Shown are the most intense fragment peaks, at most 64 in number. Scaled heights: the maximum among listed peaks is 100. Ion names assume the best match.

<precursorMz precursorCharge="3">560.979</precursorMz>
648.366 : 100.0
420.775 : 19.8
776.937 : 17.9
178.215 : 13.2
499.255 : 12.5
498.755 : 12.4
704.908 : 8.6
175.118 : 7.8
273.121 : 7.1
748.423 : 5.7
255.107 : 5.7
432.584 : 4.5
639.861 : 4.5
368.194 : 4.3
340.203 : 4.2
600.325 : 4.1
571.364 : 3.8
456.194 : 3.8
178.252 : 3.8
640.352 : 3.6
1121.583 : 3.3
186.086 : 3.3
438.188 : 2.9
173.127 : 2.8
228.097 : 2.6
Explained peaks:
175.118: y1
186.086: b3
255.107: b4-H2O
273.121: b4
368.194: b5-H2O
420.775: y7²⁺
571.364: y5
639.861: y11-NH3²⁺
648.366: y11²⁺
704.908: y12²⁺
748.423: y13²⁺
776.937: y14²⁺
Proposed sequence: GAGSIPGWDLRPVSLR (highly likely)
Calculated monoisotopic mass: 1679.9107 Da
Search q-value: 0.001
Source protein: Uncharacterized protein (I4F81_012747, A0ACC3CJ79)
Residues the ladder does not order: G1-A2, P6-D9, L10-R11, P12-L15

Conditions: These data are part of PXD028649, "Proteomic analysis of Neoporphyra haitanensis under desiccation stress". In terms of species, the sample is from Pyropia haitanensis. Sample details: material: thalli; treatment: desiccation to 5% relative water content. Proteins were digested with trypsin. Run on Orbitrap Fusion Lumos, fragmented with HCD.